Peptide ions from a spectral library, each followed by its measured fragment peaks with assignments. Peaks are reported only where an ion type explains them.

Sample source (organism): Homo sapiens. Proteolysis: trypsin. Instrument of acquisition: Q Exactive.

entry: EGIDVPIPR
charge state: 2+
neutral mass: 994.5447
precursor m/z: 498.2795
mass & RelativeIntensity & Annotation \\
72.08 & 139 & imm(V) \\
84.04 & 42 & imm(E-H2O) \\
86.10 & 685 & imm(L/I) \\
88.04 & 11 & imm(D) \\
102.06 & 54 & a1+ \\
143.12 & 31 & int GI-CO \\
159.08 & 11 & a2+ \\
169.06 & 47 & b2-H2O+ \\
171.11 & 24 & int GI \\
175.12 & 77 & y1+ \\
183.15 & 28 & int PI-CO \\
187.07 & 102 & b2+ \\
187.11 & 70 & int DV-CO \\
211.14 & 33 & int PI \\
215.10 & 12 & int DV \\
229.12 & 51 & int ID \\
255.14 & 129 & y2-NH3+ \\
272.17 & 155 & y2+ \\
282.14 & 153 & b3-H2O+ \\
286.14 & 31 & int GID \\
385.25 & 26 & y3+ \\
397.17 & 222 & b4-H2O+ \\
482.31 & 999 & y4+ \\
581.38 & 191 & y5+ \\
696.40 & 159 & y6+ \\
Confidence: 99%

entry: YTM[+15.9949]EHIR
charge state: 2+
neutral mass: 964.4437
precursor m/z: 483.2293
mass & RelativeIntensity & Annotation \\
74.06 & 43 & imm(T) \\
84.04 & 20 & imm(E-H2O) \\
86.10 & 148 & imm(L/I) \\
102.06 & 34 & imm(E) \\
110.07 & 225 & imm(H) \\
136.08 & 999 & imm(Y) \\
175.12 & 270 & y1+ \\
237.12 & 292 & a2+ \\
247.11 & 18 & b2-H2O+ \\
265.12 & 41 & b2+ \\
288.20 & 89 & y2+ \\
319.17 & 49 & y5-CH4SO++ \\
351.17 & 84 & y5++ \\
425.26 & 181 & y3+ \\
554.30 & 247 & y4+ \\
637.34 & 326 & y5-CH4SO+ \\
701.34 & 71 & y5+ \\
738.38 & 130 & y6-CH4SO+ \\
802.38 & 322 & y6+ \\
Confidence: 99%